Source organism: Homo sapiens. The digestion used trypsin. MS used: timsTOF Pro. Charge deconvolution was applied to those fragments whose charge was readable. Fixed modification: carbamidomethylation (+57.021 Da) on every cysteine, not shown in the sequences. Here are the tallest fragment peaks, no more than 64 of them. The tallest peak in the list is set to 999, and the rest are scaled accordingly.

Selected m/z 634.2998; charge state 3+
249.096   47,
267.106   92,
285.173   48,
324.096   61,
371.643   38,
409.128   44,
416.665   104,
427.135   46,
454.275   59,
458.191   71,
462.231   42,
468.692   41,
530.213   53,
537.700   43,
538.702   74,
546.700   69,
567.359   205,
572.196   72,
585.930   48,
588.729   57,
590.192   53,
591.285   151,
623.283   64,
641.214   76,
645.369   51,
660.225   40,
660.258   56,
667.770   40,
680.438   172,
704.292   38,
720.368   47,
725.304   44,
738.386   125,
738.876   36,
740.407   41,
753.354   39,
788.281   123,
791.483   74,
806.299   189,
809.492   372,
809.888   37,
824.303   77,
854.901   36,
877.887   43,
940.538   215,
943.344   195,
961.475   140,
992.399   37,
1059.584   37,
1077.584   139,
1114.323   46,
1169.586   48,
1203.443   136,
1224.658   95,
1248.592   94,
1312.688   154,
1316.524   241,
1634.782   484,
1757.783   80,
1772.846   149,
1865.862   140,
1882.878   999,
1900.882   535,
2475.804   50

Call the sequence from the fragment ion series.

With a charge of 3+, the precursor at m/z 634.2998 amounts to 1899.878 Da as a neutral molecule.

y-ion series, C-terminus onward, starting at 19.018 (water plus a proton):
y? 454.275: +435.257 = an unread stretch
y? 567.359: +113.084 = L/I
y? 680.438: +113.079 = L/I
y? 809.492: +129.054 = E
y? 940.538: +131.046 = M
y? 1077.584: +137.046 = H
y? 1224.658: +147.074 = F
y? 1634.782: +410.124 = an unread stretch
Mass difference, last y ion to MH+: 266.10 = a gap that fits E + H (order open)

b series from the N-terminal end, starting value H+ (1.007):
b2 267.106: +266.099 = a gap that fits E + H (order open)
b3 427.135: +160.029 = C(+57.02)
b4 590.192: +163.057 = Y
b6 824.303: +234.111 = a gap that fits A + Y, or F + S, or H + P (order open)

Between the cleavages of b 590.192 and y 1224.658, by the precursor mass: 87.04 = S

Sequence with mass gaps: <gap 266.099>CYSFHMELL<gap 435.257>. L is written for L/I.

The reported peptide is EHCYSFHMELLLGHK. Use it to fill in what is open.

266.099 = EH (calculated 266.102)
435.257 = LGHK (calculated 435.259)
The whole peptide comes to 1899.876 Da, against 1899.878 measured.

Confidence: 0.99
Labelled peaks: 249.10 is b2-H2O, 267.11 is b2, 409.13 is b3-H2O, 427.14 is b3, 454.28 is y4, 537.70 is b8-H2O²⁺, 546.70 is b8²⁺, 567.36 is y5, 572.20 is b4-H2O, 590.19 is b4, 591.29 is y14³⁺, 667.77 is b10²⁺, 680.44 is y6, 791.48 is y7-H2O, 806.30 is b6-H2O, 809.49 is y7, 824.30 is b6, 877.89 is b14²⁺, 940.54 is y8, 943.34 is b7-H2O, 1059.58 is y9-H2O, 1077.58 is y9, 1203.44 is b9-H2O, 1224.66 is y10, 1316.52 is b10-H2O, 1634.78 is y13, 1900.88 is precursor